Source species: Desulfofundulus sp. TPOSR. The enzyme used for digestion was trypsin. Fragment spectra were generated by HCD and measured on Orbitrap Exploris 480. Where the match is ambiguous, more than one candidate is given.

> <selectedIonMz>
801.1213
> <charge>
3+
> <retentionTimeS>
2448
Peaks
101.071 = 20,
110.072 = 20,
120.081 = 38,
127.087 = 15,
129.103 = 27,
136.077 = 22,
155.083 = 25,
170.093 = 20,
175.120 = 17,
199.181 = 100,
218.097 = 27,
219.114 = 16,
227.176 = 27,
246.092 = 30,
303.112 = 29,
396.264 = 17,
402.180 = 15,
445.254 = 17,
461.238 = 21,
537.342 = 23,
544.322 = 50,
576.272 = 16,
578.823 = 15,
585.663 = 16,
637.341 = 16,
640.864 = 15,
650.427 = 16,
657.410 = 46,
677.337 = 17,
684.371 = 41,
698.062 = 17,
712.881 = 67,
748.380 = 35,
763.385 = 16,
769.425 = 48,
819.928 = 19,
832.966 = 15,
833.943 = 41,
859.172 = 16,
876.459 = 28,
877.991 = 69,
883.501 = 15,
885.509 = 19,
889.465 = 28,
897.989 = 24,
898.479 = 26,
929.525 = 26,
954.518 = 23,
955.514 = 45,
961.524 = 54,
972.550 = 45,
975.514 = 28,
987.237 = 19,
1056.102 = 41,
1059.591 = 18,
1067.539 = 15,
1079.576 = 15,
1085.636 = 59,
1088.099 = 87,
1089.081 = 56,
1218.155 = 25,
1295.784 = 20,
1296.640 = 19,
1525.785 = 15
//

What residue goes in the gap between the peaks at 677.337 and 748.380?
The gap is 71.043, which matches alanine (A), residue mass 71.037.

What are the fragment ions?
101.071,imm Q
110.072,imm H
175.120,y1
199.181,a2
227.176,b2
537.342,b6
650.427,b7
677.337,y6
748.380,y7
763.385,y14 2+
819.928,y15 2+
929.525,y18-CH4SO 2+
961.524,y18 2+
975.514,y9
1056.102,y21-CH4SO 2+
1059.591,y20 2+
1079.576,y21-NH3 2+
1088.099,y21 2+

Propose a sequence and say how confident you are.
  IIGPVGLLIGEHNINIAAM[Oxidation]QVGR (confidence 0.99)

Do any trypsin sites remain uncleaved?
No missed cleavages.